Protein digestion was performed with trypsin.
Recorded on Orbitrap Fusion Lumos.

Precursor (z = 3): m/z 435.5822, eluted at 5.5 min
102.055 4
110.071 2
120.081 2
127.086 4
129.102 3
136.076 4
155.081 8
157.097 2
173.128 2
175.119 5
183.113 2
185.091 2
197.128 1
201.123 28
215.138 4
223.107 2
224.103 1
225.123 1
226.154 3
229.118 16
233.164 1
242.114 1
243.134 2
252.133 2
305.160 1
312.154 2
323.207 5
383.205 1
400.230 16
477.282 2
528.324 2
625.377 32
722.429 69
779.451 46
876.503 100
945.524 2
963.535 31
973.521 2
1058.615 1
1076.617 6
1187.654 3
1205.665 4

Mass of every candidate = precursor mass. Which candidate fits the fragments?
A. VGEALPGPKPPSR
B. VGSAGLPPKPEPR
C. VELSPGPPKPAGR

Option C. Count the b and y ions that match: 3 for A, 3 for B and 11 for C.

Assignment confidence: firm
Ions assigned: 876.503 [y9] | 722.429 [y7] | 779.451 [y8] | 625.377 [y6] | 963.535 [y10] | 201.123 [a2] | 400.230 [y4] | 229.118 [b2] | 155.081 [PG internal] | 1076.617 [y11] | 323.207 [PPK internal] | 175.119 [y1] | 215.138 [EL-CO internal] | 127.086 [PG-CO internal] | 102.055 [E immonium] | 1205.665 [y12] | 1187.654 [y12-H2O] | 226.154 [PK internal] | 945.524 [y10-H2O] | 157.097 [SP-CO internal] | 477.282 [PGPPK internal] | 528.324 [y5] | 243.134 [EL internal] | 252.133 [PGP internal] | 185.091 [SP internal] | 224.103 [SPG-H2O internal] | 242.114 [SPG internal] | 225.123 [EL-H2O internal] | 1058.615 [y11-H2O] | 383.205 [y4-NH3]